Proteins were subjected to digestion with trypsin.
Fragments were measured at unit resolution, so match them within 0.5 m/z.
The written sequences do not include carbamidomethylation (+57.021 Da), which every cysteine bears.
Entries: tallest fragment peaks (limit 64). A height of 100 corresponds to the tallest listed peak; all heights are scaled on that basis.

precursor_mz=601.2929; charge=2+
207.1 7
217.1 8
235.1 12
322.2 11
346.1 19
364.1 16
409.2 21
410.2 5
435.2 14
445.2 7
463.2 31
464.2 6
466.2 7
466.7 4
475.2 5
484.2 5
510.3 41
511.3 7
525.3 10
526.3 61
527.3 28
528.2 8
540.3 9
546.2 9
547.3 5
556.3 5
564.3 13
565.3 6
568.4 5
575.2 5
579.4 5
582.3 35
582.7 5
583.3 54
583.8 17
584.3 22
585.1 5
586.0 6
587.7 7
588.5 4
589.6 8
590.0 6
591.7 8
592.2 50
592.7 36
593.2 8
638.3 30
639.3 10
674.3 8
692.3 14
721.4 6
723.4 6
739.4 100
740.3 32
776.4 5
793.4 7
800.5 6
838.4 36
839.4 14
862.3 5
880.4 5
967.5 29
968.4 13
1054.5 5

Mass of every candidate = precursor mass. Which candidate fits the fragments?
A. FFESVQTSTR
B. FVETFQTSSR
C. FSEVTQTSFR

FSEVTQTSFR, listed as C.

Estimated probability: 99%
Labelled peaks: 207.1 [a2] | 217.1 [b2-18] | 235.1 [b2] | 322.2 [y2] | 346.1 [b3-18] | 364.1 [b3] | 409.2 [y3] | 410.2 [y3 13C] | 435.2 [a4] | 445.2 [b4-18] | 463.2 [b4] | 464.2 [b4 13C] | 510.3 [y4] | 511.3 [y4 13C] | 546.2 [b5-18] | 564.3 [b5] | 565.3 [b5 13C] | 592.2 [precursor-18^2] | 638.3 [y5] | 639.3 [y5 13C] | 674.3 [b6-18] | 692.3 [b6] | 721.4 [y6-18] | 739.4 [y6] | 740.3 [y6 13C] | 776.4 [b7-17] | 793.4 [b7] | 838.4 [y7] | 839.4 [y7 13C] | 862.3 [b8-18] | 880.4 [b8] | 967.5 [y8] | 968.4 [y8 13C] | 1054.5 [y9]